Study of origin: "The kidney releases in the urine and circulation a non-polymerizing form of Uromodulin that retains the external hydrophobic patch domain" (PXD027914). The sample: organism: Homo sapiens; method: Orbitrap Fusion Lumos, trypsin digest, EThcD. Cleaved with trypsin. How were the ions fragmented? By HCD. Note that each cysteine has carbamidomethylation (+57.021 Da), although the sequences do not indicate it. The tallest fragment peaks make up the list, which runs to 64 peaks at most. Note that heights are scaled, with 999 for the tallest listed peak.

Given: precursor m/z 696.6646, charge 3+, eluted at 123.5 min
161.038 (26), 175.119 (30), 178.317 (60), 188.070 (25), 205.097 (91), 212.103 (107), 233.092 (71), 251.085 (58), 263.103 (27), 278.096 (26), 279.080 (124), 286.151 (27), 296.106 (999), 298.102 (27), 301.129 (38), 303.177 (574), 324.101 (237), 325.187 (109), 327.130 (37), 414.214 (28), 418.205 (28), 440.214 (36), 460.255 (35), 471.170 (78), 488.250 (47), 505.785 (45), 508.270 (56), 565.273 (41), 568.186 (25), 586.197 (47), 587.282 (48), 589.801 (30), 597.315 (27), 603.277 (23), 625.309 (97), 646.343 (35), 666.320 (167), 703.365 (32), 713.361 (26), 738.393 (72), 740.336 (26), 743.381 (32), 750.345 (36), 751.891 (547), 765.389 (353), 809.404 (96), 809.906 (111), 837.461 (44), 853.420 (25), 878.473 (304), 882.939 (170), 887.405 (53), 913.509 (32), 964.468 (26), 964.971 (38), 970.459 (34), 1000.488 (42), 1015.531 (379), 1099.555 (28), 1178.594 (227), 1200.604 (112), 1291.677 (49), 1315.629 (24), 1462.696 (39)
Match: CYFDPNLYHIVTFDQR 0.90
Modifications: only the fixed ones
Matched intensity: 82%
Backbone bonds with an ion: 15 of 15
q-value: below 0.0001
Measured neutral mass: 2086.972 Da
Order not fixed by the main ion series: none
Assignments: 175.119 y1 | 212.103 int(PN) | 263.103 int(FD) | 286.151 y2-NH3 | 296.106 a2 | 301.129 int(YH) | 303.177 y2 | 324.101 b2 | 325.187 int(PNL) | 327.130 int(DPN) | 414.214 int(LYH) | 418.205 y3 | 440.214 int(DPNL) | 471.170 b3 | 488.250 int(PNLY) | 508.270 y8^2 | 565.273 y4 | 568.186 b4-H2O | 586.197 b4 | 589.801 y9^2 | 625.309 int(PNLYH) | 646.343 y10^2 | 666.320 y5 | 703.365 y11^2 | 738.393 int(PNLYHI) | 743.381 y12-NH3^2 | 751.891 y12^2 | 765.389 y6 | 809.404 y13^2 | 809.906 y13^2 iso1 | 878.473 y7 | 882.939 y14^2 | 964.468 y15^2 | 964.971 y15^2 iso1 | 1015.531 y8 | 1178.594 y9 | 1291.677 y10